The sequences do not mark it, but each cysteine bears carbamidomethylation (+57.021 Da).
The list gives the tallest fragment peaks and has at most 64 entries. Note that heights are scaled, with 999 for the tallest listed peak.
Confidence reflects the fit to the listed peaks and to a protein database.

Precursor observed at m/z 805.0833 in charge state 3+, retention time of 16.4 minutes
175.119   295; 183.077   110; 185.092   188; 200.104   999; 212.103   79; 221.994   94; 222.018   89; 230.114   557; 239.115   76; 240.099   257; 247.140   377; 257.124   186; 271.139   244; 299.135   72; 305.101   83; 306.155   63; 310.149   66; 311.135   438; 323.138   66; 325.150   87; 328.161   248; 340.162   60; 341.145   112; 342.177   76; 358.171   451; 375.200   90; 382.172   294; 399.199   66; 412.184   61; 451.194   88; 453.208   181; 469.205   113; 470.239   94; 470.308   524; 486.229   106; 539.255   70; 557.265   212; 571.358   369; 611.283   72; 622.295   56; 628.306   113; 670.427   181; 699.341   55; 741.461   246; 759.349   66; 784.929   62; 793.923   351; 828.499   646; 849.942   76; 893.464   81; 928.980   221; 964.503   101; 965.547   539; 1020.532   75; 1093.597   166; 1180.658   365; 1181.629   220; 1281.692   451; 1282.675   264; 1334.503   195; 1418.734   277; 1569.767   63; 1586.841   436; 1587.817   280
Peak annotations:
y1+ +R 175.12
y4+ +PVV 470.31
y5+ +T 571.36
y6+ +V 670.43
y7+ +A 741.46
y8+ +S 828.50
y9+ +H 965.55
y10+ +Q 1093.60
y11+ +S 1180.66
y12+ +T 1281.69
y13+ +H 1418.73
y15+ +PA 1586.84
y15++ 793.92
y17++ +AQ 893.46
y18++ +A 928.98
y19++ +A 964.50
b3+ +SAA 230.11
b4+ +Q 358.17
b5+ +Q 486.23
b6+ +A 557.27
b7+ +A 628.31
b8+ +A 699.34
y15-H2O++ 784.93
b3-H2O+ 212.10
b4-H2O+ 340.16
b4-NH3+ 341.15
b5-NH3+ 469.21
b6-H2O+ 539.26
b7-NH3+ 611.28
int(AQ) 200.10
int(HT) 239.12
int(QQ) 257.12
int(AAQ) 271.14
int(PAH) 306.16
int(AHT) 310.15
int(AQQ) 328.16
int(QAAA) 342.18
int(AAQQ) 399.20
int(PAHTSQ) 622.30
Suggested sequence: SAAQQAAAQPAHTSQHSAVTPVVR
Match confidence: near certain, 99%
Elemental formula: C101H165N35O34
Theoretical neutral mass: 2412.2258 Da
Mass error: +0.9 ppm
Backbone bonds with an ion: 18 of 23
Protein match: Uncharacterized protein (SMACR_06091, A0A8S8ZSS7)
Position in protein: 565-588
Species: Sordaria macrospora
Observed mass: 2412.228 Da
Order not fixed by the main ion series: S1-A3, P10-A11, P21-V23

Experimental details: The sample was obtained from Sordaria macrospora. Sample conditions: genotype: wild type; medium: SWG medium. The peptides come from proteins digested with trypsin. Mass spectrometer: Q Exactive HF. Fragmentation method: HCD.